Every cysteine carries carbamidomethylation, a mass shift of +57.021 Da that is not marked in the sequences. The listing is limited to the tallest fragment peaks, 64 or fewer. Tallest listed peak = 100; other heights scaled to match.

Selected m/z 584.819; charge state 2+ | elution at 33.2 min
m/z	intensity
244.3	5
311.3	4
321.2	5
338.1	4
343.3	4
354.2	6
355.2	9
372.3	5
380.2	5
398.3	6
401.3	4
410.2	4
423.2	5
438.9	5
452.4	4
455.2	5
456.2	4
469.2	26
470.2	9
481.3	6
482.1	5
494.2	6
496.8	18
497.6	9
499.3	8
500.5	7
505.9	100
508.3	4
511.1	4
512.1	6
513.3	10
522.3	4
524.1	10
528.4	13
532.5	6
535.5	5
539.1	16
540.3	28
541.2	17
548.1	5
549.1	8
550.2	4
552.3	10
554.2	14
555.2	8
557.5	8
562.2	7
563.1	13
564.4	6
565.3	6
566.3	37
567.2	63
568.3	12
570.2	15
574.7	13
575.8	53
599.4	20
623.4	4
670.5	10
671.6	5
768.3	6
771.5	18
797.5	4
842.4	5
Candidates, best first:
#1 SAPAATAAPAAAAK [0.99]
Modified residues: none | Elemental formula: C50H85N15O17 | Matched intensity: 39% | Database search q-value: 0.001 | Protein match: Uncharacterized protein (MXAN_2454, Q1D9J9) | Protein's organism: Myxococcus xanthus | Cleavage: one end was not made by the enzyme | Stretches of unproven order: S1-A2, P3-A4, P9-K14
Explained peaks:
y6: 528.4
y7: 599.4
y8: 670.5
y9: 771.5
y10: 842.4
y12 2+: 505.9
b5: 398.3
b6: 499.3
b7: 570.2
y12-H2O 2+: 496.8
b5-H2O: 380.2
b6-H2O: 481.3
b7-H2O: 552.3
b8-H2O: 623.4
precursor-H2O 2+: 575.8
y8 M+1: 671.6

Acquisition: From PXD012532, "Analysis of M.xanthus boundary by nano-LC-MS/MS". This one is from Myxococcus xanthus DK 1622. Sample details: strain: DK1622; material: colony cells from interaction zone; medium: CTT agar (1.5%); pairing: wild type with wild type (non-boundary); genotype: wild type. Cleaved with trypsin. The mass spectrometer used was LTQ Orbitrap Velos, with CID as the fragmentation method. Expect fragment mass errors of up to 0.5 m/z.